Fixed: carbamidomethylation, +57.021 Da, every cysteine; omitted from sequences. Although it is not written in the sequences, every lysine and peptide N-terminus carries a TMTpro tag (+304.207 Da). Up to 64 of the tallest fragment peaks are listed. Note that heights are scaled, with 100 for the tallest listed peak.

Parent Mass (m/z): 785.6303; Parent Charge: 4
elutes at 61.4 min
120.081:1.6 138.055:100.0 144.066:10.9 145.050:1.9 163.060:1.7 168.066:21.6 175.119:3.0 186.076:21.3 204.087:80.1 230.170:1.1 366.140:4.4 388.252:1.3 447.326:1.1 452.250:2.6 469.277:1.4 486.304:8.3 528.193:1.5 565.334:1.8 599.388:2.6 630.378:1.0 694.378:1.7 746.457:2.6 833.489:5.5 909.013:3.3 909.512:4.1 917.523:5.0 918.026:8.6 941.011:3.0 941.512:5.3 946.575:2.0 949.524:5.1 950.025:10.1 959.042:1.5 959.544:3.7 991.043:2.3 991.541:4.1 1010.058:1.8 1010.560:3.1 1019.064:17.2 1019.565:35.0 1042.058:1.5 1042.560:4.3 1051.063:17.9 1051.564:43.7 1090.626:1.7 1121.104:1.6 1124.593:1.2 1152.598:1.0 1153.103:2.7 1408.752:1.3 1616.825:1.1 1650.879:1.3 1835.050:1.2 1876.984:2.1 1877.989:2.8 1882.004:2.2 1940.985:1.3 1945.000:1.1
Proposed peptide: M(ox)IENGSLSFLPTLR with an N-glycan of about 1241 Da, composition not settled
Match confidence: 0.90
Lower-ranked matches: n/a
Observed mass: 3138.492 Da
Fragment ions:
120.081:1.6(Imm-F) 138.055:100.0(HexNAc fragment oxonium) 144.066:10.9(HexNAc fragment oxonium) 145.050:1.9(?) 163.060:1.7(?) 168.066:21.6(HexNAc-2H2O oxonium) 175.119:3.0(y1) 186.076:21.3(HexNAc-H2O oxonium) 204.087:80.1(HexNAc oxonium) 230.170:1.1(?) 366.140:4.4(HexHexNAc oxonium) 388.252:1.3(?) 447.326:1.1(?) 452.250:2.6(b1) 469.277:1.4(y4-NH3) 486.304:8.3(y4) 528.193:1.5(Hex2HexNAc oxonium) 565.334:1.8(b2) 599.388:2.6(y5) 630.378:1.0(b3-CH4SO) 694.378:1.7(b3) 746.457:2.6(y6) 833.489:5.5(y7) 909.013:3.3(?) 909.512:4.1(?) 917.523:5.0(?) 918.026:8.6(?) 941.011:3.0(?) 941.512:5.3(?) 946.575:2.0(y8) 949.524:5.1(Y0(2+)) 950.025:10.1(Y0(2+) iso1) 959.042:1.5(?) 959.544:3.7(?) 991.043:2.3(?) 991.541:4.1(?) 1010.058:1.8(?) 1010.560:3.1(?) 1019.064:17.2(?) 1019.565:35.0(?) 1042.058:1.5(?) 1042.560:4.3(?) 1051.063:17.9(Y1(2+)) 1051.564:43.7(Y1(2+) iso1) 1090.626:1.7(y10) 1121.104:1.6(?) 1124.593:1.2(a8) 1152.598:1.0(b8) 1153.103:2.7(?) 1408.752:1.3(?) 1616.825:1.1(?) 1650.879:1.3(?) 1835.050:1.2(?) 1876.984:2.1(?) 1877.989:2.8(?) 1882.004:2.2(?) 1940.985:1.3(?) 1945.000:1.1(?)

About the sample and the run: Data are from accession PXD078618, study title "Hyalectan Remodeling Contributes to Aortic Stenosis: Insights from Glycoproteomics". The sample comes from Homo sapiens. The sample: material: aortic valve leaflet; extract: guanidine HCl extract, glycopeptide enriched (HILIC-Z); multiplexed groups: control valve, noncalcified and calcified regions of diseased valve, pooled reference. The enzyme used for digestion was trypsin. Fragmentation was carried out by HCD, with Orbitrap Ascend as the instrument.